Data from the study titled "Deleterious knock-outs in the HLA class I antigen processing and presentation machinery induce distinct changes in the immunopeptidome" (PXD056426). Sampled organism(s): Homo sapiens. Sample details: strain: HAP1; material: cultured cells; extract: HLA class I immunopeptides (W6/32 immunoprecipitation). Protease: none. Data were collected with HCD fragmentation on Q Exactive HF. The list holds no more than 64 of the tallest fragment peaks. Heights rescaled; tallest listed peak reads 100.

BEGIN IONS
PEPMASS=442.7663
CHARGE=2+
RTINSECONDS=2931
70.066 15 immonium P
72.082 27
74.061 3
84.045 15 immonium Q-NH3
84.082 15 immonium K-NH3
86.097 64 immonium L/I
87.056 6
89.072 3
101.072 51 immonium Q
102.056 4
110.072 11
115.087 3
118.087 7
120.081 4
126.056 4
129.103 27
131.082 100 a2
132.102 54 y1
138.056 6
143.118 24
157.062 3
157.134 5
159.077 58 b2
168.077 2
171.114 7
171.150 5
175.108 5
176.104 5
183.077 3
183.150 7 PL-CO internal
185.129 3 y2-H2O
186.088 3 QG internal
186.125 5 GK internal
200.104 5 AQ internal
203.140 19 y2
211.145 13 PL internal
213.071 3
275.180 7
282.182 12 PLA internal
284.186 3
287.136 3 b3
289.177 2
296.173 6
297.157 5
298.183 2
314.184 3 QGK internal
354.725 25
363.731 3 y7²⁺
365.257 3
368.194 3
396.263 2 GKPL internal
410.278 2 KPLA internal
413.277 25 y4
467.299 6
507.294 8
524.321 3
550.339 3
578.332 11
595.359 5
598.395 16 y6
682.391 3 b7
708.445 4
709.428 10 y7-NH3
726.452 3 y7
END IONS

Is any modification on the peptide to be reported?
None.

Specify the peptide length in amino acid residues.
9 residues.

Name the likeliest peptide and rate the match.
1. SAQGKPLAL (99%)

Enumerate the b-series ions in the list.
b2, b3 and b7.

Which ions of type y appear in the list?
y1, y2, y4, y6 and y7.

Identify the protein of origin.
Ran GTPase-activating protein 1 (RANGAP1, P46060), residues 174 to 182.

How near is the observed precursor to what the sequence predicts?
Against the calculated m/z of 442.7636, the error is +6.0 ppm.